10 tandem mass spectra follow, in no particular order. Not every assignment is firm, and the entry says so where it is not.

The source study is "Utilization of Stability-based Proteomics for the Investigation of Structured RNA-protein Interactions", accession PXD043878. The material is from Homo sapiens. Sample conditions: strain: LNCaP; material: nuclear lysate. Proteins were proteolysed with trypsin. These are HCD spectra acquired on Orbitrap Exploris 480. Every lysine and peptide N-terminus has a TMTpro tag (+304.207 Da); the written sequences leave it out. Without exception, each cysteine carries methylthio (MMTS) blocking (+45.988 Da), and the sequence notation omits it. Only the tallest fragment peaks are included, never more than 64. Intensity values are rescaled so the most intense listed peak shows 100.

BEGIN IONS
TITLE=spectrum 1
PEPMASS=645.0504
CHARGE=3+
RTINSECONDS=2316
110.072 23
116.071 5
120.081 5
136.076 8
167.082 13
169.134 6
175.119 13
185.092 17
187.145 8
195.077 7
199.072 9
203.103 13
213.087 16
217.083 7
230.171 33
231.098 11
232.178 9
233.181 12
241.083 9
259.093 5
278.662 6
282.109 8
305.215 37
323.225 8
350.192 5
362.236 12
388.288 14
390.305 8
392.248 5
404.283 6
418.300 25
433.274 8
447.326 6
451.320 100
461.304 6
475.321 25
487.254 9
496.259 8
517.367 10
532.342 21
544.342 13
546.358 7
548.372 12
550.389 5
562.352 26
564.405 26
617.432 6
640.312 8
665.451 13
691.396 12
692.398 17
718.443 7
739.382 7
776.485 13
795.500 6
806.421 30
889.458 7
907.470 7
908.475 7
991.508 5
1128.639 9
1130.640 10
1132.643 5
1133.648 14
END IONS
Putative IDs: no peptide assigned

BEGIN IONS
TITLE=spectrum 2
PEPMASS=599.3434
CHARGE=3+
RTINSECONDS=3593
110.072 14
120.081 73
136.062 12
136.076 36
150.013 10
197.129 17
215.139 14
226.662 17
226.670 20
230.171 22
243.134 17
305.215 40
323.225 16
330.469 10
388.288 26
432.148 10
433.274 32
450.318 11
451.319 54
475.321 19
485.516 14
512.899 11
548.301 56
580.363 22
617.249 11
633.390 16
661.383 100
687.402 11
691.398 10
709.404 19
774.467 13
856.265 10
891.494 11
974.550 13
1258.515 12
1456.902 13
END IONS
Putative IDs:
1) ENLIAELEEK - very high, 98%
Fragment annotation:
- whole tag, 305.215
- y1, 451.319
- b2, 548.301
- y2, 580.363
- a3, 633.390
- b3, 661.383
- y3-H2O, 691.398
- y3, 709.404
- b4, 774.467
- b6, 974.550

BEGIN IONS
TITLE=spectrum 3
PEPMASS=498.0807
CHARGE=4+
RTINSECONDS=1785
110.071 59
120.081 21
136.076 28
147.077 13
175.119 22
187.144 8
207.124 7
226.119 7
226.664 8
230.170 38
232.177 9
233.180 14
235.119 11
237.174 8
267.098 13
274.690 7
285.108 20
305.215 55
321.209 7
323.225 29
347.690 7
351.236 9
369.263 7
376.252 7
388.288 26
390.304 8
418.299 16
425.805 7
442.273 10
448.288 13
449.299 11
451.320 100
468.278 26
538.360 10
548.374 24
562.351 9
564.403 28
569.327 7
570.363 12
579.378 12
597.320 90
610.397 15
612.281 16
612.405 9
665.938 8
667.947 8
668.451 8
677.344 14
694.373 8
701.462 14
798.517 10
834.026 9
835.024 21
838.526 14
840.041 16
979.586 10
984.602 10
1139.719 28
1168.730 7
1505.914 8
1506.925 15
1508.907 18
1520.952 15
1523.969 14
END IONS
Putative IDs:
1) LKPGAPLRPK - moderate, 65%
2) anything else - very low, 35%
Fragment annotation:
- y2++, 274.690
- whole tag, 305.215
- a1, 390.304
- b1, 418.299
- b2++, 425.805
- y5-NH3++, 449.299
- y1, 451.320
- b5++, 538.360
- y2, 548.374
- y8++, 570.363
- y8, 1139.719

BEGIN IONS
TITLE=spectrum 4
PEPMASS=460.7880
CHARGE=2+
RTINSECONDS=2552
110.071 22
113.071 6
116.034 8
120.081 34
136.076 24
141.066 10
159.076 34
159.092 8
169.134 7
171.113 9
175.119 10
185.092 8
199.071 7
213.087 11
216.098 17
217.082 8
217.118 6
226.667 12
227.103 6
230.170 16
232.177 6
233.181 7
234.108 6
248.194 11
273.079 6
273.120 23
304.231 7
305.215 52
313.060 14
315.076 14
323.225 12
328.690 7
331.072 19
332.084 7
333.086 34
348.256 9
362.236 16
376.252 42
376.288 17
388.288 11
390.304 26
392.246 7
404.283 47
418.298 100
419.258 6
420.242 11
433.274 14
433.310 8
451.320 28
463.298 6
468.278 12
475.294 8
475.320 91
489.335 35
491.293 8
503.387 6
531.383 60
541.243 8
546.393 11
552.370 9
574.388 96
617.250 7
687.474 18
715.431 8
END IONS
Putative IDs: unassigned

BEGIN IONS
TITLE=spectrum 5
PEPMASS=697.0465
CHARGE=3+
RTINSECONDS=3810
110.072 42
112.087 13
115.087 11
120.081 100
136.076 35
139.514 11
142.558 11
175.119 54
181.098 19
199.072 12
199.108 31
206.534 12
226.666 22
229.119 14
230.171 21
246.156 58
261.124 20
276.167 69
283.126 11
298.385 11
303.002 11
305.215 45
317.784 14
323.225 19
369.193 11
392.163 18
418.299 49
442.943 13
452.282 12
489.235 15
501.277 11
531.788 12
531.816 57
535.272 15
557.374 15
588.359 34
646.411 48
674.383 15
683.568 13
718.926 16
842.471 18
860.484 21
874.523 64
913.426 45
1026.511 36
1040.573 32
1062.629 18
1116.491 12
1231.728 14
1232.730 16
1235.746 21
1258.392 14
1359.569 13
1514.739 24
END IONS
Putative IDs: no reliable match

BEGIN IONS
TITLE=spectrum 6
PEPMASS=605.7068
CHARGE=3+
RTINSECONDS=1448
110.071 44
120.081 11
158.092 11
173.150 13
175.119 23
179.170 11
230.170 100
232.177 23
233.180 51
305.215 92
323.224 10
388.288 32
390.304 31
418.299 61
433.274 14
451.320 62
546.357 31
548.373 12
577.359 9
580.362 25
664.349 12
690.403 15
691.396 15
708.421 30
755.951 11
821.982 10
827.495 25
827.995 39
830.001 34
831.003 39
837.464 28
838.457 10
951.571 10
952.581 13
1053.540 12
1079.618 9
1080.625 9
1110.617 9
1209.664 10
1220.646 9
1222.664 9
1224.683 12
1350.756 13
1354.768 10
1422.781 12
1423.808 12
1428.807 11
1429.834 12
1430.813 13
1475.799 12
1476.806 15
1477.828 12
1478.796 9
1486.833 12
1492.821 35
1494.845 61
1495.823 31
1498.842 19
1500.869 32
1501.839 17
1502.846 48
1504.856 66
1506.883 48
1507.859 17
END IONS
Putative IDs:
1) LQKEQEK - high, 95%
Fragment annotation:
- whole tag, 305.215
- a1, 390.304
- b1, 418.299
- y1, 451.320
- b2, 546.357
- y2, 580.362
- y3-NH3, 691.396
- y3, 708.421
- y4, 837.464

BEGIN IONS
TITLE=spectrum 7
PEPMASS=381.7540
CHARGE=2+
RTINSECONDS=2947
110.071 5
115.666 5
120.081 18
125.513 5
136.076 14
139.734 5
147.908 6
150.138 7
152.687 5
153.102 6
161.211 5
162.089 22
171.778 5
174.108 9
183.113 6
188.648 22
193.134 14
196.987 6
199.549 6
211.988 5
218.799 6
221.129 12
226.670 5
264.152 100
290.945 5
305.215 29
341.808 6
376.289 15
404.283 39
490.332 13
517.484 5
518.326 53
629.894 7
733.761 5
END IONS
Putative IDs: no peptide assigned

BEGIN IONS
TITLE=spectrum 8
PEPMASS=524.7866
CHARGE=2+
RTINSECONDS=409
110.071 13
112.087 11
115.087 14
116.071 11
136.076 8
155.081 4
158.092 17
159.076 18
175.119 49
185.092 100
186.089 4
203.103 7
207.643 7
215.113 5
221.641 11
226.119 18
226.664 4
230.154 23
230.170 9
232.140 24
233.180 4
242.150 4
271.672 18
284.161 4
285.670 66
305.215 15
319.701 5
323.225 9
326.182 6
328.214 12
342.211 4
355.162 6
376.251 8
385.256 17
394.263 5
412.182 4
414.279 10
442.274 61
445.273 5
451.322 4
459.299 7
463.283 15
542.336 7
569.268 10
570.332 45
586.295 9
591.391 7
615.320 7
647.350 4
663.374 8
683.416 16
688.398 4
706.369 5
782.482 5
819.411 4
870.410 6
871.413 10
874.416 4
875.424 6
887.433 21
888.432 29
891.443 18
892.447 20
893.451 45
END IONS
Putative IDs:
1) ASPQEGR - moderate, 70%
2) anything else - very low, 30%
Fragment annotation:
- immonium R-NH3, 112.087
- y1-NH3, 158.092
- y1, 175.119
- y2-NH3, 215.113
- y2, 232.140
- whole tag, 305.215
- b1, 376.251
- b2-H2O, 445.273
- b2, 463.283
- y5-NH3, 569.268
- y5, 586.295
- b4, 688.398

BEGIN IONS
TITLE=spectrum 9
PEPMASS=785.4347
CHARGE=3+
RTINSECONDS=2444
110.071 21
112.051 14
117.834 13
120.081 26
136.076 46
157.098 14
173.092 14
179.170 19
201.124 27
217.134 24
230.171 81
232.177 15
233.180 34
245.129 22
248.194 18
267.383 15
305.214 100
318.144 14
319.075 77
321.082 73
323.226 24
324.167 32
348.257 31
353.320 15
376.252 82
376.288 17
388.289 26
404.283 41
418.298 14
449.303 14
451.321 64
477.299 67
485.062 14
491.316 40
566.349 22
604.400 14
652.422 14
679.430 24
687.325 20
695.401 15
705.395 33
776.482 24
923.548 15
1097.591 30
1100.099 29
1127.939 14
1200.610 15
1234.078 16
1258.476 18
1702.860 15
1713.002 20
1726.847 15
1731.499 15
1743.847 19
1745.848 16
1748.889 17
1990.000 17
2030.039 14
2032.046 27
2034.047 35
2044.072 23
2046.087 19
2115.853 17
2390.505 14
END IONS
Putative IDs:
1) ATPMPSRPSTTPFIDK - high, 90%
Fragment annotation:
- immonium F, 120.081
- whole tag, 305.214
- a1, 348.257
- b1, 376.252
- a2, 449.303
- y1, 451.321
- b2, 477.299
- y2, 566.349
- y3, 679.430
- b4, 705.395
- y5, 923.548

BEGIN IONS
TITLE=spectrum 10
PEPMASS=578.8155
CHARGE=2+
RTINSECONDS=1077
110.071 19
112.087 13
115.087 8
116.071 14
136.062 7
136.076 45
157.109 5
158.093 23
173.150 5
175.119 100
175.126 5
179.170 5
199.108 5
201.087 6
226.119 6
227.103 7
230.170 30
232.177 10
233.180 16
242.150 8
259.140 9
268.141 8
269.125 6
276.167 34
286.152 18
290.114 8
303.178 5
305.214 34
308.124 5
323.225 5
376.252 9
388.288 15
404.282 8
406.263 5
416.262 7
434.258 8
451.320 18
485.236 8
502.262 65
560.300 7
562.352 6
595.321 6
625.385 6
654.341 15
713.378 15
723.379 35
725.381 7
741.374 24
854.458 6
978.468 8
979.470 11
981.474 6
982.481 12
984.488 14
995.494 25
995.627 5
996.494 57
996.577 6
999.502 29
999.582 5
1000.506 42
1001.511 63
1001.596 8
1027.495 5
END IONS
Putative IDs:
1) EGSYIQR - low, 40%
2) anything else - low, 60%
Fragment annotation:
- immonium R-NH3, 112.087
- immonium Y, 136.076
- y1-H2O, 157.109
- y1-NH3, 158.093
- y1, 175.119
- y2-NH3, 286.152
- internal GSY-H2O, 290.114
- y2, 303.178
- whole tag, 305.214
- internal GSY, 308.124
- a1, 406.263
- y3, 416.262
- b1, 434.258
- b3-H2O, 560.300
- a4, 713.378
- y6, 723.379
- b4, 741.374
- b5, 854.458